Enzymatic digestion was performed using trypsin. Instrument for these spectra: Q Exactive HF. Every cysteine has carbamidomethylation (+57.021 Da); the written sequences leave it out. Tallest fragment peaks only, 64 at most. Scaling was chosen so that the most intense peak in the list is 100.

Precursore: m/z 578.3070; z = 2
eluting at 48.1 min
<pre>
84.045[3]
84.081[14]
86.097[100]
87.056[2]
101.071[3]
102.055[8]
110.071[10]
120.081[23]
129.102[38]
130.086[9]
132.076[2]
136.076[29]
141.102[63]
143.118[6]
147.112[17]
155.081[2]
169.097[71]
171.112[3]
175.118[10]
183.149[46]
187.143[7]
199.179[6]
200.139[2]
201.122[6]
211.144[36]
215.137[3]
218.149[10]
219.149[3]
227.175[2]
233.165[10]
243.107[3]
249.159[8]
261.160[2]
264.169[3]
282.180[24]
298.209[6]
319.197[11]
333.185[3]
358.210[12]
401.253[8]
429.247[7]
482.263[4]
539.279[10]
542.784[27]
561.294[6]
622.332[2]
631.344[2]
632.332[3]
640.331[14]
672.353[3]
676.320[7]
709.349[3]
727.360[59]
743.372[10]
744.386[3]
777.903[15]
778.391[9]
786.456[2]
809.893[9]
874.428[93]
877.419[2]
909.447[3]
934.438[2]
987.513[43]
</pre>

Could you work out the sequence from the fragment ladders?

The precursor has m/z 578.3070 and charge 2+, which gives a neutral mass of 1154.599 Da.

The y series is read from the C-terminus and starts from water plus a proton (19.018):
y1 147.112: +128.094 = K
y2 218.149: +71.037 = A
y3 319.197: +101.048 = T
y4 482.263: +163.066 = Y
y5 539.279: +57.016 = G
y6 640.331: +101.052 = T
y7 727.360: +87.029 = S
y8 874.428: +147.068 = F
y9 987.513: +113.085 = L/I
Gap from the last y ion to MH+: 168.09 = a gap that fits A + P (order open)

b series, read from the N-terminus, beginning at a proton (1.007):
b2 169.097: +168.090 = a gap that fits A + P (order open)
b3 282.180: +113.083 = L/I
b4 429.247: +147.067 = F

The steps fix [168.090]LFSTGYTAK, where a mass stands for residues that they leave open. Any L could be I.

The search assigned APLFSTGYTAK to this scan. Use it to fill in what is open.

AP weighs 168.090, for the gap of 168.090.
Calculated mass 1154.597 Da; observed 1154.599 Da.

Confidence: 99%
Annotated peaks:
K-NH3 immonium 84.08
L/I immonium 86.10
F immonium 120.08
y_1-H2O+ 129.10
y_1-NH3+ 130.09
Y immonium 136.08
a_2+ 141.10
y_1+ 147.11
b_2+ 169.10
int. PL-CO 183.15
y_2-H2O+ 200.14
y_2-NH3+ 201.12
int. PL 211.14
y_2+ 218.15
int. LF-CO 233.17
int. LF 261.16
b_3-H2O+ 264.17
b_3+ 282.18
y_3+ 319.20
int. PLF 358.21
a_4+ 401.25
b_4+ 429.25
y_4+ 482.26
y_5+ 539.28
y_10++ 542.78
y_6+ 640.33
y_7-H2O+ 709.35
y_7+ 727.36
y_8+ 874.43
y_9+ 987.51